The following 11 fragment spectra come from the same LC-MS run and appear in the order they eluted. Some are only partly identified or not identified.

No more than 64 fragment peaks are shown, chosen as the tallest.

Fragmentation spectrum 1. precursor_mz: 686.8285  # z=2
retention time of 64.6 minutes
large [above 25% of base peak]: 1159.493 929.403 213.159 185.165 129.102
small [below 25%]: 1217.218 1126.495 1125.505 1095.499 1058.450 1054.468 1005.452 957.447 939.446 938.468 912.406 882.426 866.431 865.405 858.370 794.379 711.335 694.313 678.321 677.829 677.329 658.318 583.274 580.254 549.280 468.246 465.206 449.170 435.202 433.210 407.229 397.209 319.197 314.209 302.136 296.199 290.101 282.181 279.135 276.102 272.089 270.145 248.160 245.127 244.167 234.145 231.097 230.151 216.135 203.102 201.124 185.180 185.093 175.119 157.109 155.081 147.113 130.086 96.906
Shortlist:
* RYDAFGTAGN(deam)ATK [very high]
Bond coverage: 6 of 12
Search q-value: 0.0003
Precursor neutral mass: 1371.642 Da
Ions assigned:
m/z 129.102: y1-18
m/z 130.086: y1-17
m/z 147.113: y1
m/z 230.151: y2-18
m/z 248.160: y2
m/z 319.197: y3
m/z 435.202: b3
m/z 677.829: precursor-18(2+)
m/z 678.321: precursor-17(2+)
m/z 865.405: b8-17
m/z 882.426: b8
m/z 938.468: y10
m/z 939.446: b9
m/z 1054.468: b10
m/z 1125.505: b11

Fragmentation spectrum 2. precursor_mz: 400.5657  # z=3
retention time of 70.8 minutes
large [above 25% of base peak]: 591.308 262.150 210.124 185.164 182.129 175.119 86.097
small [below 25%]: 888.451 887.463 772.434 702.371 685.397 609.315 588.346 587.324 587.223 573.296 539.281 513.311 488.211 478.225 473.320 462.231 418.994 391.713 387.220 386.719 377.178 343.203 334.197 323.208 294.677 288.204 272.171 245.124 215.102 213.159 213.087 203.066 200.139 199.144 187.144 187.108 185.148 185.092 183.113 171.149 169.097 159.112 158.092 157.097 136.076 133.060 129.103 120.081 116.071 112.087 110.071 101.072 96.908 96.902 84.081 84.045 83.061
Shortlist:
* IVVDTPDGVKR as its M+1 isotope [very low]
Precursor neutral mass: 1198.675 Da (M+1 peak)
Ions assigned:
m/z 84.081: imm K-17
m/z 86.097: imm L/I
m/z 112.087: imm R-17
m/z 158.092: y1-17
m/z 175.119: y1
m/z 185.164: a2
m/z 213.159: b2
m/z 386.719: y7(2+)
m/z 387.220: y7(2+)+i
m/z 772.434: y7
m/z 887.463: y8

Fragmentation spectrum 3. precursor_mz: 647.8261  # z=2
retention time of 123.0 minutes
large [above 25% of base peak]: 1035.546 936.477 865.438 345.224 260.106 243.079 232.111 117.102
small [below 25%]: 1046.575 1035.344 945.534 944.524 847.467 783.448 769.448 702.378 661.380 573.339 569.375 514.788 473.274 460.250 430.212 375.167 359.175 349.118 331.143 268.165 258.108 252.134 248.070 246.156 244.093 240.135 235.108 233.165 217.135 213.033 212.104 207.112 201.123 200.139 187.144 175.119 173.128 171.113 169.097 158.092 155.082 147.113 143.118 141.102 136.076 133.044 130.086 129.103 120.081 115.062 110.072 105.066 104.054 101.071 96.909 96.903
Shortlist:
* VC(cam)VAYEID(me)GVR [moderate]
Precursor neutral mass: 1293.638 Da
Ions assigned:
m/z 133.044: imm C(cam)
m/z 136.076: imm Y
m/z 143.118: VA-28 internal
m/z 158.092: y1-17
m/z 171.113: VA internal
m/z 175.119: y1
m/z 207.112: AY-28 internal
m/z 232.111: a2
m/z 235.108: AY internal
m/z 260.106: b2
m/z 331.143: C(cam)VA internal
m/z 359.175: b3
m/z 430.212: b4
m/z 460.250: y4
m/z 573.339: y5
m/z 702.378: y6
m/z 865.438: y7
m/z 936.477: y8
m/z 1035.546: y9

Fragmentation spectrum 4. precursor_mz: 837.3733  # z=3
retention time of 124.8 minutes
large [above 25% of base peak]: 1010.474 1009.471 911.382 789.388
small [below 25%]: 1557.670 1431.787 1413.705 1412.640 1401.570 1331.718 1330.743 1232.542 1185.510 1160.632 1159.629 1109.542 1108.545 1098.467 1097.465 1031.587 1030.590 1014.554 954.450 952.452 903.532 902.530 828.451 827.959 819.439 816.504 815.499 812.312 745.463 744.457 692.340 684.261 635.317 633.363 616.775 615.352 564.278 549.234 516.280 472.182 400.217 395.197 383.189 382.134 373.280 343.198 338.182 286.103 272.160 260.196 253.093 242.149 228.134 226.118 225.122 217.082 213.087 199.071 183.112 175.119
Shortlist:
* DHESSQQVWSSEVGYPGAPEYR as its M+2 isotope [very high]
Bond coverage: 15 of 21
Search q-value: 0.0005
Precursor neutral mass: 2509.098 Da (M+2 peak)
Ions assigned:
m/z 175.119: y1
m/z 199.071: ES-18 internal
m/z 217.082: ES internal
m/z 226.118: PGA internal
m/z 228.134: QV internal
m/z 253.093: b2
m/z 338.182: y2
m/z 382.134: b3
m/z 395.197: y7(2+)
m/z 549.234: b9(2+)
m/z 564.278: y4
m/z 635.317: y5
m/z 684.261: b6
m/z 692.340: y6
m/z 789.388: y7
m/z 812.312: b7
m/z 911.382: b8
m/z 952.452: y8
m/z 1009.471: y9
m/z 1010.474: y9+i
m/z 1097.465: b9
m/z 1098.467: b9+i
m/z 1108.545: y10
m/z 1109.542: y10+i

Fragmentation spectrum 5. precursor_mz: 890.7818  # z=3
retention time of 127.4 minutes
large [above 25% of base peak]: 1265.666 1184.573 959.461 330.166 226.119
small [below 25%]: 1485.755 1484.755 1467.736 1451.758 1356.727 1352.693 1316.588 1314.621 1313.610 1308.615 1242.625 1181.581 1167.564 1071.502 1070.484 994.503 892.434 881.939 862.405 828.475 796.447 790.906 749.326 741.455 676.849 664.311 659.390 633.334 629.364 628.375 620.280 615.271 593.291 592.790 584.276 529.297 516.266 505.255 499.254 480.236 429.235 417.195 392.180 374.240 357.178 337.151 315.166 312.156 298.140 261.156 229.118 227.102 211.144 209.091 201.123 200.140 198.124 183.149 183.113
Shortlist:
* AKDTIVLSNGENIEPQPIEDAC(cam)VR as its M+2 isotope [very high]
Bond coverage: 14 of 23
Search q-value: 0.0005
Precursor neutral mass: 2669.324 Da (M+2 peak)
Ions assigned:
m/z 183.113: b2-17
m/z 183.149: PI-28 internal
m/z 198.124: PQ-28 internal
m/z 200.140: b2
m/z 201.123: LS internal
m/z 209.091: EP-18 internal
m/z 211.144: PI internal
m/z 226.119: PQ internal
m/z 227.102: EP internal
m/z 298.140: b3-17
m/z 312.156: DTI-18 internal
m/z 315.166: b3
m/z 330.166: DTI internal
m/z 357.178: ENI internal
m/z 417.195: y3-17
m/z 429.235: DTIV internal
m/z 480.236: y8(2+)
m/z 505.255: y4
m/z 529.297: b5
m/z 584.276: y10-17(2+)
m/z 592.790: y10(2+)
m/z 593.291: y10(2+)+i
m/z 620.280: y5
m/z 628.375: b6
m/z 741.455: b7
m/z 749.326: y6
m/z 828.475: b8
m/z 862.405: y7
m/z 959.461: y8
m/z 1070.484: y9-17
m/z 1184.573: y10
m/z 1242.625: b12
m/z 1313.610: y11
m/z 1314.621: y11+i
m/z 1467.736: b14-17
m/z 1484.755: b14
m/z 1485.755: b14+i

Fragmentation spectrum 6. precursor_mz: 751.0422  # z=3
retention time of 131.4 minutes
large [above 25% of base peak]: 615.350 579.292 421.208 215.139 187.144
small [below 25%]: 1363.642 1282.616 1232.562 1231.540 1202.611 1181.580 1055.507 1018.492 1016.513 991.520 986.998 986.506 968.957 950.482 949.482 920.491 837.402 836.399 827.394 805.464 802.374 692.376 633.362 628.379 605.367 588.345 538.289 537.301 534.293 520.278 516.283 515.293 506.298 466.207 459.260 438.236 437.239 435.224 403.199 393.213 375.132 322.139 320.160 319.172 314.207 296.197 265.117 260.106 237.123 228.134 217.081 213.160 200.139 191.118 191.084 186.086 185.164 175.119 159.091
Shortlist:
* TIVC(cam)DVAKEENADLIIM(ox)GSR as its M+1 isotope [very high]
Bond coverage: 12 of 19
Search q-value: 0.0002
Precursor neutral mass: 2250.105 Da (M+1 peak)
Ions assigned:
m/z 175.119: y1
m/z 185.164: IV-28 internal
m/z 186.086: NA internal
m/z 187.144: a2
m/z 200.139: AK internal
m/z 213.160: IV internal
m/z 215.139: b2
m/z 260.106: VC(cam) internal
m/z 296.197: b3-18
m/z 314.207: b3
m/z 319.172: y3
m/z 375.132: VC(cam)D internal
m/z 466.207: y4
m/z 515.293: y5-64
m/z 579.292: y5
m/z 628.379: y6-64
m/z 692.376: y6
m/z 805.464: y7
m/z 920.491: y8
m/z 968.957: y17(2+)
m/z 991.520: y9
m/z 1016.513: b9
m/z 1018.492: y18(2+)
m/z 1363.642: y12

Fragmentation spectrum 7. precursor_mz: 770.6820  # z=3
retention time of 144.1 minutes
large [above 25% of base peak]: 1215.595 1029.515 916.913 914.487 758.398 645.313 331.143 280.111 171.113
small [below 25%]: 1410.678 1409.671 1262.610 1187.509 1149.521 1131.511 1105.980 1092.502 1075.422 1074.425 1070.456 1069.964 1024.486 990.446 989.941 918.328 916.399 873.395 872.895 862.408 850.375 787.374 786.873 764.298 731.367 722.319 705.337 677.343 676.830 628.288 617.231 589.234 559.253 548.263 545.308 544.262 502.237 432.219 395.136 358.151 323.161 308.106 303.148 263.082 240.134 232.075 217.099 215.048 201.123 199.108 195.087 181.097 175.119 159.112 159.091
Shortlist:
* VAC(cam)FSGDYGHWDGVLPNC(cam)VR as its M+1 isotope [very high]
Bond coverage: 13 of 19
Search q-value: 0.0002
Precursor neutral mass: 2309.024 Da (M+1 peak)
Ions assigned:
m/z 159.091: imm W
m/z 171.113: b2
m/z 175.119: y1
m/z 195.087: GH internal
m/z 232.075: AC(cam) internal
m/z 280.111: C(cam)F-28 internal
m/z 303.148: a3
m/z 308.106: C(cam)F internal
m/z 323.161: y5(2+)
m/z 331.143: b3
m/z 358.151: YGH internal
m/z 395.136: C(cam)FS internal
m/z 548.263: y4
m/z 628.288: y5-17
m/z 645.313: y5
m/z 676.830: y11(2+)
m/z 705.337: y12(2+)
m/z 758.398: y6
m/z 786.873: y13(2+)
m/z 787.374: y13(2+)+i
m/z 872.895: y15(2+)
m/z 873.395: y15(2+)+i
m/z 914.487: y8
m/z 989.941: y17(2+)
m/z 990.446: y17(2+)+i
m/z 1029.515: y9
m/z 1069.964: y18(2+)
m/z 1070.456: y18(2+)+i
m/z 1215.595: y10
m/z 1409.671: y12
m/z 1410.678: y12+i

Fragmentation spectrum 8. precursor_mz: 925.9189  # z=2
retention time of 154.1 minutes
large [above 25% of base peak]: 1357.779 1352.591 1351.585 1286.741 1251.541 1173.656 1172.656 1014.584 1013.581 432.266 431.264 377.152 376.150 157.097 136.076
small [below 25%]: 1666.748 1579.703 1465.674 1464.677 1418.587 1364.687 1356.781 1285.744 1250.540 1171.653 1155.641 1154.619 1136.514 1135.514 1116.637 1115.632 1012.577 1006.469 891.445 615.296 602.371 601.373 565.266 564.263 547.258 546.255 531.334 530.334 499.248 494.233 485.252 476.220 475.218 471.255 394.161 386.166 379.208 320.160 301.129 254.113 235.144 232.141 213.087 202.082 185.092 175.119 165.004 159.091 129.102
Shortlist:
* SPSNLTDEDYLEFYR as its M+2 isotope [low]
Precursor neutral mass: 1849.823 Da (M+2 peak)
Ions assigned:
m/z 136.076: imm Y
m/z 157.097: a2
m/z 175.119: y1
m/z 185.092: b2
m/z 254.113: b3-18
m/z 386.166: b4
m/z 471.255: a5
m/z 485.252: y3
m/z 494.233: y7-18(2+)
m/z 499.248: b5

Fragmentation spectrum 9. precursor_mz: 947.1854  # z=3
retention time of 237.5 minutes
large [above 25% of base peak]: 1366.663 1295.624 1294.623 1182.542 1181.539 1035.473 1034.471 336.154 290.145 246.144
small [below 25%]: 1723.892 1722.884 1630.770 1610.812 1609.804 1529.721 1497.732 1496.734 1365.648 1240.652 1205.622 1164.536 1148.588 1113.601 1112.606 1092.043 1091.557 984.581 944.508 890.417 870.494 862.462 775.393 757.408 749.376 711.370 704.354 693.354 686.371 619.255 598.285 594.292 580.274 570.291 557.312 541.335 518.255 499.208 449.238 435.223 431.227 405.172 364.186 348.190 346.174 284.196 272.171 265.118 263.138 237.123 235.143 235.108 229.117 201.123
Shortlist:
* YAGTDIKLGSDEFVLLSEKDILAIVQ as its M+2 isotope [moderate]
Precursor neutral mass: 2838.534 Da (M+2 peak)
Ions assigned:
m/z 229.117: y2-17
m/z 235.108: b2
m/z 246.144: y2
m/z 749.376: b7
m/z 862.462: b8
m/z 1091.557: b20(2+)
m/z 1496.734: b14
m/z 1497.732: b14+i
m/z 1609.804: b15
m/z 1610.812: b15+i
m/z 1722.884: b16
m/z 1723.892: b16+i

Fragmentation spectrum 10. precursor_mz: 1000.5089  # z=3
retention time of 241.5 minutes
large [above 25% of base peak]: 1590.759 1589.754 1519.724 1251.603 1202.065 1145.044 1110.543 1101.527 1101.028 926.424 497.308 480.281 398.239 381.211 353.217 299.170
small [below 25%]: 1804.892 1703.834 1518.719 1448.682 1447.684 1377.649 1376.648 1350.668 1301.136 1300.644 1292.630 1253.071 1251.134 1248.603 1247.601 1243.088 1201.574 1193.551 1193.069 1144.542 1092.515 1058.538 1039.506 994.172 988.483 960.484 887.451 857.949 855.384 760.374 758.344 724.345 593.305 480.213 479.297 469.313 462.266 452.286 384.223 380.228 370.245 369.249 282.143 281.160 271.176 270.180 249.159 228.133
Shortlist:
* QGIVVVNSPEGN(deam)TIAAAEHALAMMMSLSR as its M+1 isotope [low]
* QGIVVVN(deam)SPEGNTIAAAEHALAMMMSLSR as its M+1 isotope [very low]
* QGIVVVNSPEGNTIAAAEHALAMMMSLSR as its M+2 isotope [very low]
Precursor neutral mass: 2998.505 Da (M+1 peak)
Ions assigned (first sequence):
m/z 270.180: GIV internal
m/z 271.176: a3
m/z 281.160: b3-18
m/z 282.143: b3-17
m/z 299.170: b3
m/z 369.249: GIVV internal
m/z 370.245: a4
m/z 380.228: b4-18
m/z 381.211: b4-17
m/z 398.239: b4
m/z 462.266: y4
m/z 469.313: a5
m/z 479.297: b5-18
m/z 480.281: b5-17
m/z 497.308: b5
m/z 593.305: y5
m/z 724.345: y6
m/z 855.384: y7
m/z 926.424: y8
m/z 988.483: y19(2+)
m/z 994.172: precursor-18(3+)
m/z 1039.506: y9
m/z 1101.527: y21(2+)
m/z 1110.543: y10
m/z 1145.044: y22(2+)
m/z 1193.551: y23-17(2+)
m/z 1202.065: y23(2+)
m/z 1243.088: y24-17(2+)
m/z 1247.601: y11
m/z 1248.603: y11+i
m/z 1251.603: y24(2+)
m/z 1301.136: y25(2+)
m/z 1350.668: y26(2+)
m/z 1376.648: y12
m/z 1377.649: y12+i
m/z 1447.684: y13
m/z 1448.682: y13+i
m/z 1518.719: y14
m/z 1519.724: y14+i
m/z 1589.754: y15
m/z 1590.759: y15+i

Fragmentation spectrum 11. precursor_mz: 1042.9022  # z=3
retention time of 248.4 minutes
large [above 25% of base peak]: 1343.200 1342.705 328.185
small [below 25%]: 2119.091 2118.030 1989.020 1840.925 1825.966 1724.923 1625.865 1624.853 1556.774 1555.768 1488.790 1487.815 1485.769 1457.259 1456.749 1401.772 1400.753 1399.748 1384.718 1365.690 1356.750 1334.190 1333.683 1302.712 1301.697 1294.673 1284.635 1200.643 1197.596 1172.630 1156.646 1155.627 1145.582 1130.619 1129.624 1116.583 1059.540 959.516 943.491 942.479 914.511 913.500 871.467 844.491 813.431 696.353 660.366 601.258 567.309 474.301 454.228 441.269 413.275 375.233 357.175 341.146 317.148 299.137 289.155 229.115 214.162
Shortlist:
* IVDIPN(deam)ELIEYTVHSVTAGIDALGEVTVR as its M+2 isotope [moderate]
* IVDIPNELIEYTVHSVTAGIDALGEVTVR as its M+3 isotope [very low]
Precursor neutral mass: 3125.685 Da (M+2 peak)
Ions assigned (first sequence):
m/z 229.115: DI internal
m/z 328.185: b3
m/z 357.175: AGID internal
m/z 375.233: y3
m/z 413.275: a4
m/z 441.269: b4
m/z 474.301: y4
m/z 660.366: y6
m/z 844.491: y8
m/z 942.479: y9-17
m/z 959.516: y9
m/z 1129.624: y11
m/z 1130.619: y11+i
m/z 1200.643: y12
m/z 1301.697: y13
m/z 1333.683: y25-18(2+)
m/z 1334.190: y25-17(2+)
m/z 1342.705: y25(2+)
m/z 1343.200: y25(2+)+i
m/z 1400.753: y14
m/z 1456.749: y27(2+)
m/z 1457.259: y27(2+)+i
m/z 1487.815: y15
m/z 1624.853: y16
m/z 1625.865: y16+i

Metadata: The sample: organism: cyanobacterial consortium (Candidatus Phormidium alkaliphilum with heterotrophic bacteria); material: cell pellet; treatment: 13C-bicarbonate (2% 13C); setting: stirred photobioreactor, 16:8 h light:dark. Digestion of the proteins employed trypsin. Instrument = Q Exactive; fragmentation = HCD.